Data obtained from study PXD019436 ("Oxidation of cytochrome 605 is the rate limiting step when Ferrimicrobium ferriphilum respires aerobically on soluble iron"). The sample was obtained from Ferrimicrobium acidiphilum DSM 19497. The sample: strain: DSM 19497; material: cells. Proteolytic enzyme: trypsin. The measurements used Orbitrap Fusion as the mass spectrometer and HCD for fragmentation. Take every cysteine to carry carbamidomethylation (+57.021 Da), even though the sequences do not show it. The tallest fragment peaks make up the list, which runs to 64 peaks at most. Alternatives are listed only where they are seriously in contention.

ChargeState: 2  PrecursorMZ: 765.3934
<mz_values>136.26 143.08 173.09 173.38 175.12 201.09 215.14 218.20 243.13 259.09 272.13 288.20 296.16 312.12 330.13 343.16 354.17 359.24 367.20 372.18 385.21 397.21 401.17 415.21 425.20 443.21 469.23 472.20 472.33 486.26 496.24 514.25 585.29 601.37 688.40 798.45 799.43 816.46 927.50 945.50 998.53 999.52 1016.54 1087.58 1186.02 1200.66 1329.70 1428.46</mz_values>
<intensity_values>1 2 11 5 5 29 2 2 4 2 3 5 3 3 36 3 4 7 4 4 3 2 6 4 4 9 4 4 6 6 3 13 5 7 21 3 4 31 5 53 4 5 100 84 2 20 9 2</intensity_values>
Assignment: AEELAAEQSELALR
ID confidence: 0.99
PTMs: none
Calculated mass: 1528.7733 Da
Precursor mass error: -0.7 ppm
Intensity explained: 93%
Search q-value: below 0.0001
Protein's organism: Ferrimicrobium acidiphilum
Observed mass: 1528.772 Da
Marked peaks:
* 1016.54 = y9+
* 1087.58 = y10+
* 945.50 = y8+
* 330.13 = b3+
* 816.46 = y7+
* 201.09 = b2+
* 688.40 = y6+
* 1200.66 = y11+
* 514.25 = b5+
* 173.09 = a2+
* 1329.70 = y12+
* 443.21 = b4+
* 601.37 = y5+
* 359.24 = y3+
* 472.33 = y4+
* 486.26 = a5+
* 288.20 = y2+
* 175.12 = y1+
* 999.52 = y9-NH3+
* 585.29 = b6+
* 927.50 = y8-H2O+
* 425.20 = b4-H2O+
* 799.43 = y7-NH3+
* 243.13 = internal EL
* 354.17 = internal EEL-H2O
* 998.53 = y9-H2O+
* 372.18 = internal EEL
* 496.24 = b5-H2O+
* 312.12 = b3-H2O+
* 272.13 = internal AAE
* 798.45 = y7-H2O+
* 385.21 = internal ELAA
* 143.08 = internal AA
* 259.09 = internal EE
* 215.14 = internal EL-CO